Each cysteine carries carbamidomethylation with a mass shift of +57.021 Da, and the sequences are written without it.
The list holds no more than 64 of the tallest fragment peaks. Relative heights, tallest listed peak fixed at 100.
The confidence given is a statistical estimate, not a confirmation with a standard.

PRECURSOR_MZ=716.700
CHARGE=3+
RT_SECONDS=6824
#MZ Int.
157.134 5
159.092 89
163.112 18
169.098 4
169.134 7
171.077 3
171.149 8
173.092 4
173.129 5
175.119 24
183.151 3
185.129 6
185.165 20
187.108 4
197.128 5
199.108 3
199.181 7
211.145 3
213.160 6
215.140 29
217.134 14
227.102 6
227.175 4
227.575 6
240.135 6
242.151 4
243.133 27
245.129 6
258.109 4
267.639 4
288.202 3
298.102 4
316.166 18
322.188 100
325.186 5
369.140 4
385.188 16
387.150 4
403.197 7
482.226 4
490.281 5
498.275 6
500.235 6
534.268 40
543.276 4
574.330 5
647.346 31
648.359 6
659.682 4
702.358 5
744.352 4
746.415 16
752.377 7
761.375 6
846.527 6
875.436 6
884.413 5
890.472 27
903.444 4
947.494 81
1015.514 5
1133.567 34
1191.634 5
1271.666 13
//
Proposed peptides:
* IEEGAPFASLWGGSVLPDFR, probability 0.99
Calculated monoisotopic mass: 2147.0688 Da; Bond coverage: 11 of 19; Protein: Acetyltransferase, GNAT family (MXAN_4417, Q1D435); Position in protein: 190-209; Protein's organism: Myxococcus xanthus; Residues the ladder does not order: I1-E2, E3-A5, P6-F7, A8-L10, G13-S14, P17-D18
Matched peaks: 175.119 -> y(1), 322.188 -> y(2), 534.268 -> y(4), 267.639 -> y(4)++, 647.346 -> y(5), 746.415 -> y(6), 890.472 -> y(8), 947.494 -> y(9), 1133.567 -> y(10), 243.133 -> b(2), 500.235 -> b(5), 744.352 -> b(7), 1015.514 -> b(10), 482.226 -> b(5)-H2O, 884.413 -> b(9)-H2O, 215.140 -> a(2), 169.098 -> int. AP, 183.151 -> int. LP-CO, 185.165 -> int. VL-CO, 187.108 -> int. SV, 211.145 -> int. LP, 213.160 -> int. VL, 217.134 -> int. PF-CO, 245.129 -> int. PF, 258.109 -> int. EGA, 316.166 -> int. APF, 387.150 -> int. EEGA, 403.197 -> int. PFAS, 702.358 -> int. PFASLW, 159.092 -> immonium W

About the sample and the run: Derived from Myxococcus xanthus DK 1622. Proteolytic enzyme: trypsin. Instrument for these spectra: Q Exactive.